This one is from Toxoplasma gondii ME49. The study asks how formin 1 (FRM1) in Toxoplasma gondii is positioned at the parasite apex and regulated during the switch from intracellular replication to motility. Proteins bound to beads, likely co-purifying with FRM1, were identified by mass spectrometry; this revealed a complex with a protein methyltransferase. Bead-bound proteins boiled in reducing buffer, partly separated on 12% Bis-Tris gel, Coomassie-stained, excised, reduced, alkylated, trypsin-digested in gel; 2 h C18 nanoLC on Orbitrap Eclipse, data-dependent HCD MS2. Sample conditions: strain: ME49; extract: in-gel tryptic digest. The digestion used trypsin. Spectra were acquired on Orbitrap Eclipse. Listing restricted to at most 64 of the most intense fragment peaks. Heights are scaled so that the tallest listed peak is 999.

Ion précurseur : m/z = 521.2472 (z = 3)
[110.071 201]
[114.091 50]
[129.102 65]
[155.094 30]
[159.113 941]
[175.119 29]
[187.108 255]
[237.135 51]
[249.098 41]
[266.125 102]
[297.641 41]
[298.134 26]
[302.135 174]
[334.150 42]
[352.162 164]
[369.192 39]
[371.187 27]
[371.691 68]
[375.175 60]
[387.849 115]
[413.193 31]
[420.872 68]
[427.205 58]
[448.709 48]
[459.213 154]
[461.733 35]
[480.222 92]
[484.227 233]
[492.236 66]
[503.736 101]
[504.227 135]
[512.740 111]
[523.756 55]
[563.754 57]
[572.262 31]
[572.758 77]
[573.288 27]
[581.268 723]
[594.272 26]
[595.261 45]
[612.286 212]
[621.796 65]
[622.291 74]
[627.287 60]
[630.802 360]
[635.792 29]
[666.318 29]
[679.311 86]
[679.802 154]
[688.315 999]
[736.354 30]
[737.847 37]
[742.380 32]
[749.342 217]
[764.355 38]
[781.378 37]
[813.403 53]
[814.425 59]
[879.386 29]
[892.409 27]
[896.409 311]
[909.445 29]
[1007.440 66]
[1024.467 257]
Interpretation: SVDVHQFHQGHRD, probability 0.99
Modified residues: none
Chemical formula: C66H96N24O21
Error: +1.0 ppm
Explained intensity: 87%
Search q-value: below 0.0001
Precursor neutral mass: 1560.720 Da
Explained peaks:
[110.071 201] "imm H"
[114.091 50] "none"
[129.102 65] "none"
[155.094 30] "none"
[159.113 941] "a2"
[175.119 29] "none"
[187.108 255] "b2"
[237.135 51] "internal VH"
[249.098 41] "none"
[266.125 102] "internal HQ"
[297.641 41] "y5-H2O++"
[298.134 26] "y5-NH3++"
[302.135 174] "b3"
[334.150 42] "none"
[352.162 164] "internal DVH"
[369.192 39] "none"
[371.187 27] "none"
[371.691 68] "none"
[375.175 60] "y6++"
[387.849 115] "none"
[413.193 31] "internal HQF"
[420.872 68] "y10+++"
[427.205 58] "y3"
[448.709 48] "y7++"
[459.213 154] "y11+++"
[461.733 35] "none"
[480.222 92] "internal DVHQ"
[484.227 233] "y4"
[492.236 66] "y12+++"
[503.736 101] "y8-H2O++"
[504.227 135] "y8-NH3++"
[512.740 111] "y8++"
[523.756 55] "none"
[563.754 57] "none"
[572.262 31] "y9-H2O++"
[572.758 77] "y9-NH3++"
[573.288 27] "none"
[581.268 723] "y9++"
[594.272 26] "y5-H2O"
[595.261 45] "y5-NH3"
[612.286 212] "y5"
[621.796 65] "y10-H2O++"
[622.291 74] "y10-NH3++"
[627.287 60] "none"
[630.802 360] "y10++"
[635.792 29] "none"
[666.318 29] "b6"
[679.311 86] "y11-H2O++"
[679.802 154] "y11-NH3++"
[688.315 999] "y11++"
[736.354 30] "none"
[737.847 37] "y12++"
[742.380 32] "none"
[749.342 217] "y6"
[764.355 38] "none"
[781.378 37] "none"
[813.403 53] "none"
[814.425 59] "none"
[879.386 29] "y7-NH3"
[892.409 27] "none"
[896.409 311] "y7"
[909.445 29] "none"
[1007.440 66] "y8-NH3"
[1024.467 257] "y8"